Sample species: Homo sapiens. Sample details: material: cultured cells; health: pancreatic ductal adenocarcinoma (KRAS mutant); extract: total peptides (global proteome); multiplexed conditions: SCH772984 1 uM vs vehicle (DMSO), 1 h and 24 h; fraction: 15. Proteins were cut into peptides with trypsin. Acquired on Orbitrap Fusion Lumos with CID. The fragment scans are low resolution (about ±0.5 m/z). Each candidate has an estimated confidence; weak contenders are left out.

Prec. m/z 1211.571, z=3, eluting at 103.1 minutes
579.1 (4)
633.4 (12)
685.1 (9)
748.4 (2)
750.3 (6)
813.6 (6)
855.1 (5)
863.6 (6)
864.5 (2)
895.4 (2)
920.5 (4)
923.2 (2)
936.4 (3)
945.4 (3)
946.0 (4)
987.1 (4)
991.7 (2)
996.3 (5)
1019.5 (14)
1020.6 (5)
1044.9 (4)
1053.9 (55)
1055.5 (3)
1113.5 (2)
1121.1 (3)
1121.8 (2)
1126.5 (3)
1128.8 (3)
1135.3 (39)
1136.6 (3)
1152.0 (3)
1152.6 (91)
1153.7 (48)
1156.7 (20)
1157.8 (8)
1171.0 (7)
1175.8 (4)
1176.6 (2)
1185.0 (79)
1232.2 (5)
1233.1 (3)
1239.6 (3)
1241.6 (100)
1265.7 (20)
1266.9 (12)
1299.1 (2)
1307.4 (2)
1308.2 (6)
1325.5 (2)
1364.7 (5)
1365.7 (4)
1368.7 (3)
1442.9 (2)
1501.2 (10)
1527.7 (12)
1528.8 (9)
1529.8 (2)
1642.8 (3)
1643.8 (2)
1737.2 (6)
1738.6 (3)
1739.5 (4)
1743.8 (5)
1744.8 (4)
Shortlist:
- [+304.2071]-GMQELGVHPDQETYTDYVIPC[+57.0215]FDSVNSAR	high
Modifications: a TMTpro tag on the N-terminus and carbamidomethylation on C21
Elemental formula: C151[13C]7H239N39[15N]2O53S2
Monoisotopic mass: 3631.6884 Da
Intensity explained: 85%
Backbone bonds with an ion: 15 of 28
Protein match: Leucine-rich PPR motif-containing protein, mitochondrial (LRPPRC, P42704)
Organism: Homo sapiens
Assigned peaks: 633.4 [y6] | 748.4 [y7] | 1055.5 [y9] | 1152.6 [y10] | 1265.7 [y11] | 1364.7 [y12] | 1527.7 [y13] | 1642.8 [y14] | 1743.8 [y15] | 750.3 [b4] | 863.6 [b5] | 920.5 [b6] | 1019.5 [b7] | 1156.7 [b8] | 1368.7 [b10] | 685.1 [b10++] | 1053.9 [b16++] | 1135.3 [b17++] | 1185.0 [b18++] | 1241.6 [b19++] | 1501.2 [b23++] | 1232.2 [b19-H2O++] | 991.7 [a7] | 864.5 [b5 isotope] | 1020.6 [b7 isotope] | 1153.7 [y10 isotope] | 1157.8 [b8 isotope] | 1266.9 [y11 isotope] | 1365.7 [y12 isotope] | 1528.8 [y13 isotope] | 1643.8 [y14 isotope] | 1744.8 [y15 isotope]